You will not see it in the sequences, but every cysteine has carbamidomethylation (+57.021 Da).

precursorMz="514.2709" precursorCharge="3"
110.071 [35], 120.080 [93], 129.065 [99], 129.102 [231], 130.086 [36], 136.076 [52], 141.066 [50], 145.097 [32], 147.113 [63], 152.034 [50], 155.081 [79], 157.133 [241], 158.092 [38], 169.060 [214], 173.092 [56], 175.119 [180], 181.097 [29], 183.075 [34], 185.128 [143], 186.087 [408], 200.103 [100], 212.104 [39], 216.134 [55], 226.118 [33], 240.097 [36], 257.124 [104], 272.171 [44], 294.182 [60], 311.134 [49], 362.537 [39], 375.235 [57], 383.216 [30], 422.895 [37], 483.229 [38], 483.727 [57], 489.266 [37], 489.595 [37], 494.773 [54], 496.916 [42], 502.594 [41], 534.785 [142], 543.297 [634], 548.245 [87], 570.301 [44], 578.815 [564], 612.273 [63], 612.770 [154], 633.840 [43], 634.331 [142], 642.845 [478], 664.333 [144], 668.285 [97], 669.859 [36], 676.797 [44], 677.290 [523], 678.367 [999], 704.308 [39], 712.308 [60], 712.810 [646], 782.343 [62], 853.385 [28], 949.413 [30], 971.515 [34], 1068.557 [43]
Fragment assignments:
a2	158.092
b2-NH3	169.060
y1	175.119
b2	186.087
int. QA	200.103
b3-NH3	240.097
b3	257.124
y8++	494.773
y9-NH3++	534.785
y9++	543.297
y10-NH3++	570.301
y10++	578.815
y11-H2O++	633.840
y11-NH3++	634.331
y11++	642.845
y12++	678.367
y8-NH3	971.515
y9-NH3	1068.557
Putative IDs:
1. GQAQAPPRVICTSR (prob. 90%)
Mods: only the fixed ones
Calculated mass: 1539.7940 Da
Mass error: -2.0 ppm
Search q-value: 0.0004
Organism: Mus musculus
Residues the ladder does not order: G1-Q2, P7-S13

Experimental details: Organisms in this study: Homo sapiens and Mus musculus. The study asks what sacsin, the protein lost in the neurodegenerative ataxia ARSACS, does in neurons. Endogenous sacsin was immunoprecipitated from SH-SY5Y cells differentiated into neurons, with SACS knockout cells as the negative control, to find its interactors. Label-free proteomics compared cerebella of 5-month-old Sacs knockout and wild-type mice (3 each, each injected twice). Recorded for this sample: strain: C57BL/6; material: cerebellum; genotype: wild type; extract: whole tissue lysate (8 M urea); method: Orbitrap Exploris 480. Proteins were proteolysed with trypsin. Peptide fragmentation: HCD.